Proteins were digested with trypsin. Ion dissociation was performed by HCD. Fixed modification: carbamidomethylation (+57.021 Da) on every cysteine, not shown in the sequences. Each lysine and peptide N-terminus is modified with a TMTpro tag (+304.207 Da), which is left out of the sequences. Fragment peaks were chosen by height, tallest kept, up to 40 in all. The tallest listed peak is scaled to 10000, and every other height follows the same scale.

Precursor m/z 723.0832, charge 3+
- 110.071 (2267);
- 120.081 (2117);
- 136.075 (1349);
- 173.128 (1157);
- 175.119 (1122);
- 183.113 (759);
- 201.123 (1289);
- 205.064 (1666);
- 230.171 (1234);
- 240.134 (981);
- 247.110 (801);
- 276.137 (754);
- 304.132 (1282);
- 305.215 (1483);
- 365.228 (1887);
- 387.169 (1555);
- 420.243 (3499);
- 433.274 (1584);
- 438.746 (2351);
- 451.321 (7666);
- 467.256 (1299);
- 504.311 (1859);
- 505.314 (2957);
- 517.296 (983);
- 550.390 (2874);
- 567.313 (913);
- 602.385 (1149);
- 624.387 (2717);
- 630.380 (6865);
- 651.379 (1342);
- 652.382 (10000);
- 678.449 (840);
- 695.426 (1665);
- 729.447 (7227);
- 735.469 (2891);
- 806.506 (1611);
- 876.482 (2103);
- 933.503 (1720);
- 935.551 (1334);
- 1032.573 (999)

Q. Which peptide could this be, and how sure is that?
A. DPIVM(+15.99)GVTVEAGQVK [99%]

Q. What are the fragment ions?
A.
ion	m/z
y1+	451.321
b4+	729.447
b3+	630.380
b1+	420.243
y4+	735.469
y2+	550.390
b5+	876.482
b6+	933.503
internal M(+15.99)G	205.064
y5+	806.506
whole tag	305.215
y6+	935.551
internal VT	201.123
internal VM(+15.99)G	304.132
internal VT-CO	173.128
a3+	602.385
b7+	1032.573
b2+	517.296
y3+	678.449
internal VM(+15.99)	247.110
internal VT-H2O	183.113

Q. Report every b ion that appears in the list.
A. b1, b2, b3, b4, b5, b6 and b7.

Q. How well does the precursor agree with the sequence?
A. With a calculated m/z of 723.0811, the error comes to +2.9 ppm.

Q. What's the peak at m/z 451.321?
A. Peak m/z 451.321 -> y1+: the last residue (K), charge 1+.

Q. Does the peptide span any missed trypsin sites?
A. Count: 0.